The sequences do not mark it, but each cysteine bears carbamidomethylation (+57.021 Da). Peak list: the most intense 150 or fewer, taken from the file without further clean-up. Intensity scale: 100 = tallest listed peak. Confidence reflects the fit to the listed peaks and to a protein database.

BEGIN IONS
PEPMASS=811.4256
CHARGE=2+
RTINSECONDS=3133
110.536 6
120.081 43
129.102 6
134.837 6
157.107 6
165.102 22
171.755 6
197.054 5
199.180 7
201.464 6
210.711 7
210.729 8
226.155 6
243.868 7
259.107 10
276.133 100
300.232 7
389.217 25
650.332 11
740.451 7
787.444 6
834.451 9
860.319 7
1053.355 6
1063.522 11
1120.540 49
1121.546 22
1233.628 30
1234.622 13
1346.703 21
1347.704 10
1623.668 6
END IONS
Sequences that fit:
1. FQIIGNDAITDSTVK (low)
2. FQILGNDAITDSTVK (low)
I/L variants: identical fragment masses.
Fragment annotation (first sequence):
y6 650.332
y8 834.451
y10 1063.522
y11 1120.540
y12 1233.628
y13 1346.703
b2 276.133
b3 389.217
y1-H2O 129.102
b2-NH3 259.107
immonium F 120.081
y11 isotope 1121.546
y12 isotope 1234.622
y13 isotope 1347.704

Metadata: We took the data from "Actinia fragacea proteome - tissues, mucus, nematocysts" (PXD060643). This sample is of Actinia fragacea origin. Cleaved with trypsin. Instrument: Q Exactive HF.